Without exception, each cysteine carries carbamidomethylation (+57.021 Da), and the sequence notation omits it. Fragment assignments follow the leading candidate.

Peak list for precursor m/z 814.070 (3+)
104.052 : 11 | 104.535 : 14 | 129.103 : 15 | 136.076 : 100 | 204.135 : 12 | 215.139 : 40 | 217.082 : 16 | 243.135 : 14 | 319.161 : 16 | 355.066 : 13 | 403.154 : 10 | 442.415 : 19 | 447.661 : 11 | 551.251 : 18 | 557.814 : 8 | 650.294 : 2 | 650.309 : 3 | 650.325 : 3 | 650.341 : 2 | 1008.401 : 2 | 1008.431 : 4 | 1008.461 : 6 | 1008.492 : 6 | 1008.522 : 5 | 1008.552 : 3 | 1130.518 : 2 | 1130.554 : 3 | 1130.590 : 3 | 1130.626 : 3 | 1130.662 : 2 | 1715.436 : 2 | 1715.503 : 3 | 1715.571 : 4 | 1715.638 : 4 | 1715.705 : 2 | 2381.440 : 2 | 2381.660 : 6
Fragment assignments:
204.135  y2 +GK
319.161  y3 +D
551.251  y5 +TM
650.325  y6 +V
1008.492  y10
650.309  y12 2+ +YQ
243.135  b2 +EL
129.103  y1-H2O
215.139  a2
217.082  int SE
104.052  M immonium
136.076  Y immonium
Best candidate: ELISEADVLGNYQGSTLVTMDGK
Estimated probability: 0.90
Modifications: none | Elemental formula: C104H170N26O39S | Monoisotopic mass: 2439.1839 Da | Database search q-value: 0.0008 | Source protein: Uncharacterized protein (HMPREF9195_01543, A0AA87TEK3) | Order taken from the database: E1-L2, I3-N11, Y12-Q13, G14-L17, T19-M20, G22-K23

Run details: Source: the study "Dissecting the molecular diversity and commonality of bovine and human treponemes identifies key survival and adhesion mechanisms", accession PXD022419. Sample details: material: cell pellet. Enzymatic digestion was performed using trypsin. These spectra were measured on Q Exactive.